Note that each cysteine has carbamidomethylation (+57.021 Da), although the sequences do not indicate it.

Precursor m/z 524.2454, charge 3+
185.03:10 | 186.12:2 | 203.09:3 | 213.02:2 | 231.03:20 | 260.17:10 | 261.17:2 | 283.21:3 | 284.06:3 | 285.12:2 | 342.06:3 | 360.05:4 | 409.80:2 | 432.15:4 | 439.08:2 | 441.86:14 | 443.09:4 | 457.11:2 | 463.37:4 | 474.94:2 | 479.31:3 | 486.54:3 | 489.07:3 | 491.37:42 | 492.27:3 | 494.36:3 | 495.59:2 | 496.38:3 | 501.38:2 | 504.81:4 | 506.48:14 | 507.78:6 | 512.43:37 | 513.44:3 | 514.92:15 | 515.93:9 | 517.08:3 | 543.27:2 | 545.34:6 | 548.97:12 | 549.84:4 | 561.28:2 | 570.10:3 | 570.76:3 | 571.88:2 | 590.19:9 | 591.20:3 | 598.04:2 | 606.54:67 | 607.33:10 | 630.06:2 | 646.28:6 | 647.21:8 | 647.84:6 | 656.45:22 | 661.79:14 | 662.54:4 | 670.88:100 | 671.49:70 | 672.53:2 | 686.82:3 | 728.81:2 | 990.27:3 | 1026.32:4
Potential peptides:
* DDEDDVHVTIGDIK: 99%
Mods: none; Error: -0.9 ppm; Share of listed intensity explained: 56%; Bond coverage: 9 of 13; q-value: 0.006; From protein: Pre-mRNA 3'-end-processing factor FIP1 (Fip1l1, Q9D824); Protein positions: 90-103; Species: Mus musculus
Ion assignments: y2 260.17 | y4 432.15 | y5 545.34 | y6 646.28 | y8++ 441.86 | y9++ 491.37 | y10++ 548.97 | y11++ 606.54 | y12++ 670.88 | b2 231.03 | b3 360.05 | b5 590.19 | b8++ 463.37 | b9 1026.32 | b12++ 656.45 | y12-H2O++ 661.79 | b2-H2O 213.02 | b3-H2O 342.06 | a2 203.09 | b5 13C 591.20

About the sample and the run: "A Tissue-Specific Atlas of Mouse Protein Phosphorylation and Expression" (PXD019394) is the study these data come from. The sample was obtained from Mus musculus. Recorded for this sample: run type: fraction series; material: testis; extract: phosphopeptides, SCX-IMAC enrichment; fraction: 2. Enzyme: trypsin. The measurements used LTQ Orbitrap as the mass spectrometer and CID for fragmentation. Fragment tolerance: 0.5 m/z.